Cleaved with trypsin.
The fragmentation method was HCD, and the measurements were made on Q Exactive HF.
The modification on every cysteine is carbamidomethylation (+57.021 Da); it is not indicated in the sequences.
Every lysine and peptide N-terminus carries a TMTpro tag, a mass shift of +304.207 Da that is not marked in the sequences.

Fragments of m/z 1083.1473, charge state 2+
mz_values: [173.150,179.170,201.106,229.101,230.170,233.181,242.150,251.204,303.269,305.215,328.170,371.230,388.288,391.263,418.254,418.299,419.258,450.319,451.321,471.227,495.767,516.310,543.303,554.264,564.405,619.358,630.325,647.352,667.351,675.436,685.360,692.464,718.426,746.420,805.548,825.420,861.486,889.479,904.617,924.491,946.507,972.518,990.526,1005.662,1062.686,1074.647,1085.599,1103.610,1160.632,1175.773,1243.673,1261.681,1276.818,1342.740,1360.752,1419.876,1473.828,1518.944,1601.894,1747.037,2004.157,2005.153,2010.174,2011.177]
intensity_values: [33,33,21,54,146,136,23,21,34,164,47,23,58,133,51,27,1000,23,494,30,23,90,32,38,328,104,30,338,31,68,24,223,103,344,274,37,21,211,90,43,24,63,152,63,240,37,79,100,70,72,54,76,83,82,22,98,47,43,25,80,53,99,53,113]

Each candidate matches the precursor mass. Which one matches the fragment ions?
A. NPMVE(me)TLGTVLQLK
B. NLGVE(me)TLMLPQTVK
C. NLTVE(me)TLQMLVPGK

Selected: A, NPMVE(me)TLGTVLQLK.

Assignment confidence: 90%
Identified fragments: int PM-28 = 201.106, int PM = 229.101, int LQ = 242.150, cleaved tag = 305.215, int PMV = 328.170, int LGTV = 371.230, a1 = 391.263, b1 = 419.258, y1 = 451.321, int PMVE(me) = 471.227, b2 = 516.310, y2 = 564.405, a3 = 619.358, b3-17 = 630.325, b3 = 647.352, y3-17 = 675.436, int PMVE(me)TL = 685.360, y3 = 692.464, a4 = 718.426, b4 = 746.420, y4 = 805.548, a5 = 861.486, b5 = 889.479, y5 = 904.617, b6-18 = 972.518, b6 = 990.526, y6 = 1005.662, y7 = 1062.686, b7-18 = 1085.599, b7 = 1103.610, b8 = 1160.632, y8 = 1175.773, b9-18 = 1243.673, b9 = 1261.681, y9 = 1276.818, b10-18 = 1342.740, b10 = 1360.752, y10 = 1419.876, b11 = 1473.828, y11 = 1518.944, b12 = 1601.894, y13 = 1747.037